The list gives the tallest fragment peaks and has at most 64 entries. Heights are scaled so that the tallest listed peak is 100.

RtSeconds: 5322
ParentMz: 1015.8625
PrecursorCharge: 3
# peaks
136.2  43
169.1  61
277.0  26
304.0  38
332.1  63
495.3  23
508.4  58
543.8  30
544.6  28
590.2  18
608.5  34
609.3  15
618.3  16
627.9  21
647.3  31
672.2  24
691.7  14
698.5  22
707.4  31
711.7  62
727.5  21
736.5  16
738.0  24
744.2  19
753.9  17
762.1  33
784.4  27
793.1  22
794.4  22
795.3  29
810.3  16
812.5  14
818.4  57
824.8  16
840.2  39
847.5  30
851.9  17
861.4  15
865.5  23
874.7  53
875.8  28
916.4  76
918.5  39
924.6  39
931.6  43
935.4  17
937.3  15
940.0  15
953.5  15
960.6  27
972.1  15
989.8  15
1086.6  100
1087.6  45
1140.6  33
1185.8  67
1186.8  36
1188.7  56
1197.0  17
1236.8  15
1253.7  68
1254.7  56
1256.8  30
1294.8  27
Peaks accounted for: y6 647.3 | y8 +EA 847.5 | y9 +A 918.5 | y10(2+) +P 508.4 | y11 +A 1086.6 | y11(2+) 543.8 | y18(2+) 953.5 | y26(3+) 935.4 | b10 1140.6 | b13(2+) +LPA 711.7 | b14(2+) +Y 793.1 | b15(2+) +Y 874.7 | b15-18(2+) 865.5 | b11 or y23(2+) 1253.7 | imm(Y) 136.2 | y11+i 1087.6
First choice: EISLPHTQYALPAYYIVAPAEASSNLAR - 0.90
Chemical formula: C139H213N35O42
Error: +1.6 ppm
Intensity explained: 32%
Species: Methylorubrum extorquens
Measured neutral mass: 3044.566 Da
Order not shown by the fragments: E1-I2, S3-A10, L11-A13, I16-V17, E21-A22, S23-R28

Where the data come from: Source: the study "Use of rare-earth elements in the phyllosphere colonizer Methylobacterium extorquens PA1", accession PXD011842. The origin of the sample is Methylorubrum extorquens PA1. Conditions of this sample: strain: PA1; material: bacterial cells. For digestion, trypsin was used. The measurements used Orbitrap Fusion as the mass spectrometer and HCD for fragmentation. Fragments were measured at unit resolution, so match them within 0.5 m/z.